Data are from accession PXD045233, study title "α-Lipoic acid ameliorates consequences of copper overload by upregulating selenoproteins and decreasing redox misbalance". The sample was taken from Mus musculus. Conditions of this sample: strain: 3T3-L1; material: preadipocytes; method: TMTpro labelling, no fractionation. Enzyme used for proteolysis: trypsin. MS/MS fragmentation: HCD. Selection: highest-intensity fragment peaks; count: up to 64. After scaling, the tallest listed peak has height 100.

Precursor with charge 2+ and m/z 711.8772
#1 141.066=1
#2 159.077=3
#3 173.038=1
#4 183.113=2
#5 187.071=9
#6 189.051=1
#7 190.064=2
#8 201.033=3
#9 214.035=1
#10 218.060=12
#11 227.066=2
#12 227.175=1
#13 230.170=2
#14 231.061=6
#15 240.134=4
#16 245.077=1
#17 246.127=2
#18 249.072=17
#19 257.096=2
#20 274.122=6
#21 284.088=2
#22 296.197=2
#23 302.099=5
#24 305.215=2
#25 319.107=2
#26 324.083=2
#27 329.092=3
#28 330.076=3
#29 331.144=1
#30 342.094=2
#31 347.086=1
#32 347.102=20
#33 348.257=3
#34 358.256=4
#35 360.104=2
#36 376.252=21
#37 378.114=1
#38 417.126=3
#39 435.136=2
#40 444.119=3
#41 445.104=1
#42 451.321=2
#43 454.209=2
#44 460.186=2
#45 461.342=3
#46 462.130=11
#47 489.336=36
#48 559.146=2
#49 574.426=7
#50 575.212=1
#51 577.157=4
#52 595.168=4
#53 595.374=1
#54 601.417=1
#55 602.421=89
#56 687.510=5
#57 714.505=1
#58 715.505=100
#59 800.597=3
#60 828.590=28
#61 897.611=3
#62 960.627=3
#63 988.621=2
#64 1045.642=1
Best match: (tmtpro)-ALLLLCGGEDD
Match confidence: 99%
Modifications: a TMTpro tag on the N-terminus | Molecular formula: C55[13C]7H104N12[15N]2O21S | Monoisotopic mass: 1421.7397 Da | Precursor error: +0.1 ppm | Share of listed intensity explained: 85% | Backbone bonds with an ion: 8 of 10 | Taxon: Mus musculus | Measured neutral mass: 1421.740 Da | Residues whose order the peaks leave open: C6-G7
Peak labels: internal GE-CO = 159.077; internal GE = 187.071; internal CGG = 218.060; internal ED-H2O = 227.066; internal LL = 227.175; y2-H2O = 231.061; internal ED = 245.077; y2 = 249.072; internal LCG = 274.122; internal GED-H2O = 284.088; internal GED = 302.099; whole tag = 305.215; internal LCGG = 331.144; internal CGGE = 347.102; a1 = 348.257; y3-H2O = 360.104; b1 = 376.252; y3 = 378.114; y4-H2O = 417.126; y4 = 435.136; a2 = 461.342; b2 = 489.336; a3 = 574.426; y6-H2O = 577.157; y6 = 595.168; b3 = 602.421; a4 = 687.510; b4 = 715.505; a5 = 800.597; b5 = 828.590; a7 = 960.627; b7 = 988.621; b8 = 1045.642